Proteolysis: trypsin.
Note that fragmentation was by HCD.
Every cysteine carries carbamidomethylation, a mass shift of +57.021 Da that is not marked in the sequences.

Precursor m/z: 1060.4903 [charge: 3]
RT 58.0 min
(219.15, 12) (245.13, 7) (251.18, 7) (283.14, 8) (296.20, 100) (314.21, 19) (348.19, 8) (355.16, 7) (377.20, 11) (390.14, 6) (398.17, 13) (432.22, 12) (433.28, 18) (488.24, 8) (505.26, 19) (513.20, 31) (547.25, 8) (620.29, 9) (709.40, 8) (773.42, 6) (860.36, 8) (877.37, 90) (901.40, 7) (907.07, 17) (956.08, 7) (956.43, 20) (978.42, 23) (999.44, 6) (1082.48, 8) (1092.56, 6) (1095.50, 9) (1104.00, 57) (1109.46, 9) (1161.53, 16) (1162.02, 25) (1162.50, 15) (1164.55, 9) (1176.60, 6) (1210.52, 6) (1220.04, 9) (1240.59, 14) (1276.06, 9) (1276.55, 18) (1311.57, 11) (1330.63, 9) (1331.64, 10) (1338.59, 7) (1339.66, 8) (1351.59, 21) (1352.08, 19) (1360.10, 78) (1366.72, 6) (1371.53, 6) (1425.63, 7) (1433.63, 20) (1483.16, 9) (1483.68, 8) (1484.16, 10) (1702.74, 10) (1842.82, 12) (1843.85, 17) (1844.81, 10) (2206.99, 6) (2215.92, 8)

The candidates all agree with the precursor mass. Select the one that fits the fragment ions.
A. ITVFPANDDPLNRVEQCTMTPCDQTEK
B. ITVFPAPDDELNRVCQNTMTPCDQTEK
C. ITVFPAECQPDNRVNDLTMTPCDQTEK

A, ITVFPANDDPLNRVEQCTMTPCDQTEK. Matched fragment ions of the b and y series: 16 for A, 13 for B and 13 for C.

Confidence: near certain, 99%
Explained peaks: 377.20 -> y3 +TEK; 505.26 -> y4 +Q; 620.29 -> y5 +D; 877.37 -> y7 +PC; 978.42 -> y8 +T; 1109.46 -> y9 +M; 1210.52 -> y10 +T; 2206.99 -> y18; 1104.00 -> y18 2+; 1161.53 -> y19 2+ +D; 1276.06 -> y21 2+ +ND; 1311.57 -> y22 2+ +A; 1360.10 -> y23 2+ +P; 1433.63 -> y24 2+ +F; 956.08 -> y24 3+; 1483.16 -> y25 2+ +V; 314.21 -> b3 +ITV; 488.24 -> y4-NH3; 1095.50 -> y18-NH3 2+; 1351.59 -> y23-NH3 2+; 296.20 -> b3-H2O; 956.43 -> b9-NH3; 245.13 -> FP internal; 283.14 -> PAN internal; 348.19 -> TVF internal; 390.14 -> QCT internal; 398.17 -> PAND internal; 513.20 -> PANDD internal; 709.40 -> PLNRVE internal; 1162.02 -> y19 2+ 13C